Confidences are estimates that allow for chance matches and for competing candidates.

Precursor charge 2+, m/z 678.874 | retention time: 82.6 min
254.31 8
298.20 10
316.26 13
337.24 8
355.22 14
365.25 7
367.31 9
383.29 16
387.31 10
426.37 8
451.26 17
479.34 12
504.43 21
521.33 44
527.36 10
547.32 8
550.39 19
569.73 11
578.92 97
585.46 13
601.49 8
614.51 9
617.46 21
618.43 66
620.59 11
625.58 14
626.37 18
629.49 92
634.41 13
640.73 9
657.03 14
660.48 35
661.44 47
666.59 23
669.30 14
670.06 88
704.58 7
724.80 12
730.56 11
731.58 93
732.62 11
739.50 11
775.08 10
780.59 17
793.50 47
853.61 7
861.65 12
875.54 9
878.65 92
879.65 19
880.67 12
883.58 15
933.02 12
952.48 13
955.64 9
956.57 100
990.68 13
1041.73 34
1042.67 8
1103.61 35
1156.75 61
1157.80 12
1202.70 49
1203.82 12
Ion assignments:
254.31  y(2) +VK(+8.01)
367.31  y(3) +I
504.43  y(4) +H
618.43  y(5) +N
731.58  y(6) +I
878.65  y(7) +F
1041.73  y(8) +Y
521.33  y(8)++
1156.75  y(9) +D
578.92  y(9)++
629.49  y(10)++ +T
316.26  b(3) +VTD
479.34  b(4) +Y
626.37  b(5) +F
739.50  b(6) +I
853.61  b(7) +N
990.68  b(8) +H
1103.61  b(9) +I
1202.70  b(10) +V
298.20  b(3)-H2O
451.26  a(4)
670.06  prec-H2O++
732.62  y(6) isotope
879.65  y(7) isotope
1042.67  y(8) isotope
1157.80  y(9) isotope
1203.82  b(10) isotope
Proposed peptide: VTDYFINHIVK(+8.01)
Confidence in the match: 0.99
Modified residues: a heavy SILAC label on K11
Calculated mass: 1355.7329 Da
Backbone bonds with an ion: 10 of 10
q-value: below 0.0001
Protein match: Pyridoxal 5'-phosphate synthase subunit PdxT (pdxT, A6QEH2)
Residues whose order the peaks leave open: none

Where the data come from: Sample from Staphylococcus aureus subsp. aureus str. Newman. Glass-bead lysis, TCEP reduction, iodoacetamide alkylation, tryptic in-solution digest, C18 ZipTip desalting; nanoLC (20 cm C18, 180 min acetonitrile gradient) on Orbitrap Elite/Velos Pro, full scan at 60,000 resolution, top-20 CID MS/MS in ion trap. The proteins underwent trypsin digestion. Fragmentation was done with CID. Fragment masses are of low resolution, good to about 0.5 m/z.